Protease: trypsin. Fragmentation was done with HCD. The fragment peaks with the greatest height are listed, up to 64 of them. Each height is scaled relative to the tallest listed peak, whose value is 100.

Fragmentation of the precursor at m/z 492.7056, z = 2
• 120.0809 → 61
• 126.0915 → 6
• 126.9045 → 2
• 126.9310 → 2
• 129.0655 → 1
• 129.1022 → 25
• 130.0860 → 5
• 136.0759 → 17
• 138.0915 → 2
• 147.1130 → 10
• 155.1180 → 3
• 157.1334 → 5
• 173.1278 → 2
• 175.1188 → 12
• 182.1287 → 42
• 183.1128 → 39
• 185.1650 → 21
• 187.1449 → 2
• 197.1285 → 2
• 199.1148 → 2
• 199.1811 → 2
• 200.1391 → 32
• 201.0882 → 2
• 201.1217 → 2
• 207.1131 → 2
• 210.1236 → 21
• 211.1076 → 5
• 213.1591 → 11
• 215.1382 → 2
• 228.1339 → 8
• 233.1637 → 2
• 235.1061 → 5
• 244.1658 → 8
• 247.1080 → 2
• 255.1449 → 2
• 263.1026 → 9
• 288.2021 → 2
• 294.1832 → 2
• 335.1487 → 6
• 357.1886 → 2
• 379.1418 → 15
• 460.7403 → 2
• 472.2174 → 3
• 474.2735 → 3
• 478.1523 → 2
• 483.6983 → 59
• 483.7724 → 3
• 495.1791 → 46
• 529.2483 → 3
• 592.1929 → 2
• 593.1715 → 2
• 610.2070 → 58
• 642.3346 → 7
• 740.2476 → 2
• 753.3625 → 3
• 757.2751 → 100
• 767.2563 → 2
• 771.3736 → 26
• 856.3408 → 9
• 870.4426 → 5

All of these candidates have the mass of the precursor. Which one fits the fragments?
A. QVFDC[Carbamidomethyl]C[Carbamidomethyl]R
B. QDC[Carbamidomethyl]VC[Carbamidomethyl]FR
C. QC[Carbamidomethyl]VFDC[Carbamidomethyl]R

The answer is QVFDC[Carbamidomethyl]C[Carbamidomethyl]R, option A. Compare the matched b and y ions: 8 for A, 2 for B and 3 for C.

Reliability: 0.99
Annotation: 120.0809 (imm(F)), 175.1188 (y1), 200.1391 (a2), 210.1236 (b2-18), 211.1076 (b2-17), 228.1339 (b2), 235.1061 (FD-28 internal), 263.1026 (FD internal), 335.1487 (y2), 357.1886 (b3-18), 379.1418 (y5^2), 472.2174 (b4-18), 478.1523 (y3-17), 483.6983 (parent-18^2), 495.1791 (y3), 592.1929 (y4-18), 610.2070 (y4), 740.2476 (y5-17), 757.2751 (y5), 856.3408 (y6)